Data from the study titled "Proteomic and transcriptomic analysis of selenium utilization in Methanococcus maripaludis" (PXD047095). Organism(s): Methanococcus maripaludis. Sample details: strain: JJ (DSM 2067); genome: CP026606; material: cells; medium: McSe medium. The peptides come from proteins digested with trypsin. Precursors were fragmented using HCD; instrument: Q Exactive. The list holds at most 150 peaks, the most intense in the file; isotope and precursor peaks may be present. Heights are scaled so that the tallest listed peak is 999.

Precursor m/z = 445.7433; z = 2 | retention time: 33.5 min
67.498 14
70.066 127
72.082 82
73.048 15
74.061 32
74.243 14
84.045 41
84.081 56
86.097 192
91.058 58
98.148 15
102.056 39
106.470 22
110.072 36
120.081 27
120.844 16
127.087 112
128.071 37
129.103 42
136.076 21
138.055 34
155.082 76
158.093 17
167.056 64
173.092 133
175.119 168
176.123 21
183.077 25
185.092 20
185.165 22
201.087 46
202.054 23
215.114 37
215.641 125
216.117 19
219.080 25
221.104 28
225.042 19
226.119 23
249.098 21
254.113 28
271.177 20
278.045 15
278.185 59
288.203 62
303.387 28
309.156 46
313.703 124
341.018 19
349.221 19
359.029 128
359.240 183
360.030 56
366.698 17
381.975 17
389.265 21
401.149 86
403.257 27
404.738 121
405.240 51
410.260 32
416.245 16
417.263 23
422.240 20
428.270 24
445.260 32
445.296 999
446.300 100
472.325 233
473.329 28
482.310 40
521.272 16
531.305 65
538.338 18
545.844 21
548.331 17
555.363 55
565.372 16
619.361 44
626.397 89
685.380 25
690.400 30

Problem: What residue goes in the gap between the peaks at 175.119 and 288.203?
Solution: The spacing of 113.084 matches leucine or isoleucine (L/I), whose residue mass is 113.084.

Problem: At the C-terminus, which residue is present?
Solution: Arginine, written R.

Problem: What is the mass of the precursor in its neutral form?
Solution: M = (m/z − 1.00728) × 2 = 889.472 Da.

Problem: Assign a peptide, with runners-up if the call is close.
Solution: EAAM[+15.9949]IALR
Match confidence: near certain

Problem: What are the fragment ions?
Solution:
mz,ion
84.045,immonium E-H2O
86.097,immonium L/I
102.056,a1
158.093,y1-NH3
173.092,a2
175.119,y1
176.123,y1 isotope
183.077,b2-H2O
201.087,b2
254.113,b3-H2O
271.177,y2-NH3
288.203,y2
359.240,y3
401.149,b4-H2O
472.325,y4
473.329,y4 isotope
555.363,y5-CH4SO
619.361,y5
626.397,y6-CH4SO
690.400,y6

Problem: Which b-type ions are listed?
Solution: b2.

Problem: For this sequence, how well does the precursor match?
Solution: Against the calculated m/z of 445.7418, the error is +3.3 ppm.